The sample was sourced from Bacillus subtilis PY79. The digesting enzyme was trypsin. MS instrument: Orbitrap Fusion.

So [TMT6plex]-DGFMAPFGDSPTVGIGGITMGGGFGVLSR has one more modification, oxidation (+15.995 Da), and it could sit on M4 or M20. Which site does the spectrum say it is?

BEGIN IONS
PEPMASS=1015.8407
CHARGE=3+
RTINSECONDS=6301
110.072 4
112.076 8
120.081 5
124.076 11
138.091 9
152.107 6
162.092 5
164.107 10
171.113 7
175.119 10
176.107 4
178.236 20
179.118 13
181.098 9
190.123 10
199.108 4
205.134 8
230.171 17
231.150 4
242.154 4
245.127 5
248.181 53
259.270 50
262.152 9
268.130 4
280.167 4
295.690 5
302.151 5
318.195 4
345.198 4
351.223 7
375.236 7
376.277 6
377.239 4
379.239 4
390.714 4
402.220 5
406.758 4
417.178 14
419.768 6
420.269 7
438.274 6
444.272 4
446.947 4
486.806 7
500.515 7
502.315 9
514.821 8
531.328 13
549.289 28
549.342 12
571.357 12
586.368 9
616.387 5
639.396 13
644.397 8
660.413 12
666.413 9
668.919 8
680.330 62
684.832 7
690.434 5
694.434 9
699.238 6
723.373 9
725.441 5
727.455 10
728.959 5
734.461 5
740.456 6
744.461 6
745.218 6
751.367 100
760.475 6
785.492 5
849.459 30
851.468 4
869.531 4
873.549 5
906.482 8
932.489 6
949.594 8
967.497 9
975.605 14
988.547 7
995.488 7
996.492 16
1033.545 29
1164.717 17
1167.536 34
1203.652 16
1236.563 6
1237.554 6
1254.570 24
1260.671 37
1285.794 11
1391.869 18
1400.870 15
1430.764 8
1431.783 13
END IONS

So it is M20: [TMT6plex]-DGFMAPFGDSPTVGIGGITM[Oxidation]GGGFGVLSR. The signal assigned to b4 at 680.330, b5 at 751.367 and b9 at 1167.536 is compatible with M20 and not with M4.

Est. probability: 0.99
Assignments:
175.119	y1
262.152	y2
375.236	y3
531.328	y5
849.459	y9
996.492	y10
345.198	b1
402.220	b2
549.289	b3
680.330	b4
751.367	b5
995.488	b7
1167.536	b9
1254.570	b10
245.127	y2-NH3
179.118	y3-H2O++
1033.545	y11-CH4SO
1203.652	y13-CH4SO
1260.671	y14-CH4SO
1236.563	b10-H2O
723.373	a5
967.497	a7
302.151	internal PFG
417.178	internal PFGD
120.081	imm. F
230.171	cleaved tag